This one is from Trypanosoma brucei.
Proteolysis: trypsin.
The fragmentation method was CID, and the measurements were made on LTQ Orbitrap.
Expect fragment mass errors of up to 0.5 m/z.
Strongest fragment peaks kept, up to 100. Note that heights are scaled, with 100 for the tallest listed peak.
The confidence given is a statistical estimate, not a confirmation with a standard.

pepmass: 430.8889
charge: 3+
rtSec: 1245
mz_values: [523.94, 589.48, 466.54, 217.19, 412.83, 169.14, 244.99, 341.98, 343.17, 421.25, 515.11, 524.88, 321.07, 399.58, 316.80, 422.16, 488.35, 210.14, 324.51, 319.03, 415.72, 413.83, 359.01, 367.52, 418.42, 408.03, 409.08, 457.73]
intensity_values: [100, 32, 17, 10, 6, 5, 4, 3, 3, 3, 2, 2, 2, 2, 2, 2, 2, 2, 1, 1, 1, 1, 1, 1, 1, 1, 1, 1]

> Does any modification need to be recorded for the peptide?
The answer is no.

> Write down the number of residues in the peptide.
Residue count: 11.

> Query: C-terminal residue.
Residue: arginine (R).

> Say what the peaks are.
523.94 → y9++
589.48 → y10++
244.99 → b2
217.19 → a2
466.54 → b8++ or y8++

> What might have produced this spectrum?
IMDTRADEIAR
How sure: 98%

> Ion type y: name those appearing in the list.
y9 and y10.